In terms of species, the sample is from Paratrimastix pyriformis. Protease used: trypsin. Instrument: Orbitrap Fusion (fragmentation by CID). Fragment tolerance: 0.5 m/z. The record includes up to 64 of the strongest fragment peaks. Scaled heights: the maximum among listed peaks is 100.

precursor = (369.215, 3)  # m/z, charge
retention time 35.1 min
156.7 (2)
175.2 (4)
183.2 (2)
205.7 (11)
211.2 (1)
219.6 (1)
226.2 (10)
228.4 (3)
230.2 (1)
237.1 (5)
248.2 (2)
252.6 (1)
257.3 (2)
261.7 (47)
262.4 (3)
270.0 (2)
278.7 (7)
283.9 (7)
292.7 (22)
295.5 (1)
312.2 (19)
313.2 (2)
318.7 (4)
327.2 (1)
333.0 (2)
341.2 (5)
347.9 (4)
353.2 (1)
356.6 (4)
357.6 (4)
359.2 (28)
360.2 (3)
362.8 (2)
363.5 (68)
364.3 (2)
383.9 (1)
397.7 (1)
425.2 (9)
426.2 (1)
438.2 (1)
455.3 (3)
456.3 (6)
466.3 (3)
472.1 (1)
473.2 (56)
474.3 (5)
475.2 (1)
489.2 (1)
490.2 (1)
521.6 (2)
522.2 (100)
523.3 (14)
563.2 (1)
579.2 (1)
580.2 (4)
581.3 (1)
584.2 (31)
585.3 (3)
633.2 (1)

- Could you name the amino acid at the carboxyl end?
  Arginine, R.

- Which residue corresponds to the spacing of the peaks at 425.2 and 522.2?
  Delta = 97.0; match: proline (P) (residue mass 97.1).

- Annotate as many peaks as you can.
  175.2: y1
312.2: y2
425.2: y3
522.2: y4
261.7: y4++
359.2: b1
456.3: b2
584.2: b3
292.7: b3++
341.2: b4++
466.3: b6++
363.5: p-H2O+++
360.2: b1 isotope
426.2: y3 isotope
523.3: y4 isotope
585.3: b3 isotope

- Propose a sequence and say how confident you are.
  [+229.1629]-EPQPLHR
How sure: near certain

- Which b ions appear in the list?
  b1, b2, b3, b4 and b6.

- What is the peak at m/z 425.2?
  The peak at m/z 425.2 is assigned to y3, which represents the last 3 residues (LHR), charge 1+.